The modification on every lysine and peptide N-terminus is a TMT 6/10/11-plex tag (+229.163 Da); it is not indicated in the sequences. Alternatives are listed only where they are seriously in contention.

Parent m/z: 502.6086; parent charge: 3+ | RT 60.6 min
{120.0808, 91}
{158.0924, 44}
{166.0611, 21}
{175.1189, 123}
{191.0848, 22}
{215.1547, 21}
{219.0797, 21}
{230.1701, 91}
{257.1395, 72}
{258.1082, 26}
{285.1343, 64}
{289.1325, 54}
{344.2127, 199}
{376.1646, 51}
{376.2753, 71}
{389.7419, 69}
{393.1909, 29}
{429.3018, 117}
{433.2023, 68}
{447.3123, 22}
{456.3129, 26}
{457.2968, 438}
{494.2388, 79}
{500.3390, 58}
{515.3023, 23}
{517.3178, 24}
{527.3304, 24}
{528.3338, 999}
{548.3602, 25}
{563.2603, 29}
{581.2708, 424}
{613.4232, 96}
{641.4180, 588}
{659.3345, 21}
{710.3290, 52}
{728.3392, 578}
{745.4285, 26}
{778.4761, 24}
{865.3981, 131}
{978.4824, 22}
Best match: NIAIHFSTSMR
Reliability: near certain, 99%
Modifications: only the fixed ones | Formula: C63[13C]4H109N18[15N]O18S | Error: +1.1 ppm | Backbone bonds with an ion: 9 of 10 | Organism: Drosophila melanogaster | Neutral mass: 1504.804 Da | Order not fixed by the main ion series: S9-M10
Peaks accounted for: 120.08 is immonium F | 158.09 is y1-NH3 | 175.12 is y1 | 191.08 is internal SM-CO | 219.08 is internal SM | 230.17 is tag ion | 257.14 is internal HF-CO | 285.13 is internal HF | 289.13 is y2-NH3 | 344.21 is b1 | 376.16 is y3-NH3 | 389.74 is b5^2 | 393.19 is y3 | 429.30 is a2 | 433.20 is y7^2 | 457.30 is b2 | 494.24 is y4 | 500.34 is a3 | 528.33 is b3 | 563.26 is y5-H2O | 581.27 is y5 | 613.42 is a4 | 641.42 is b4 | 710.33 is y6-H2O | 728.34 is y6 | 778.48 is b5 | 865.40 is y7 | 978.48 is y8

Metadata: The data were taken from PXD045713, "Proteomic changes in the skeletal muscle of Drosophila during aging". Organism: Drosophila melanogaster. Sample conditions: run type: fraction series; strain: w1118; material: thorax (skeletal muscle), male; mixed conditions: age 1 week and 8 weeks; fraction: 9. Digestion: trypsin. Run on Orbitrap Fusion, fragmented with HCD.